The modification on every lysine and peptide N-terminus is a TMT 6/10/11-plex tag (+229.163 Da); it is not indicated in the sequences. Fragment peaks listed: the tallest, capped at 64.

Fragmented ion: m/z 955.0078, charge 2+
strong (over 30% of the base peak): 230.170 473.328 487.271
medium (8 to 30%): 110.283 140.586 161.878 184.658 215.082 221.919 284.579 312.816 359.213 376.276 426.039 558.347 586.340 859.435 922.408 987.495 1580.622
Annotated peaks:
y1 376.276
y2 473.328
b1 359.213
b2 487.271
b3 586.340
b6 859.435
b7 987.495
a3 558.347
whole tag 230.170
Sequence: EQVGSEQTNSFPK
Certainty: almost certain
Modified residues: only the fixed ones | Molecular formula: C77[13C]8H135N19[15N]2O28 | Precursor mass error: +0.8 ppm | Explained intensity: 66% | Backbone bonds with an ion: 7 of 12 | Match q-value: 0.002 | Protein: AVL9 cell migration associated (AVL9, A0A8C0QHJ0) | Protein positions: 349-361 | Species: Canis lupus | Measured neutral mass: 1908.001 Da

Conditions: The sample was sourced from Canis lupus familiaris. Experimental condition: strain: MDCK-II. Peptides were produced with trypsin as the protease. The experiment used Orbitrap Fusion Lumos as its mass spectrometer.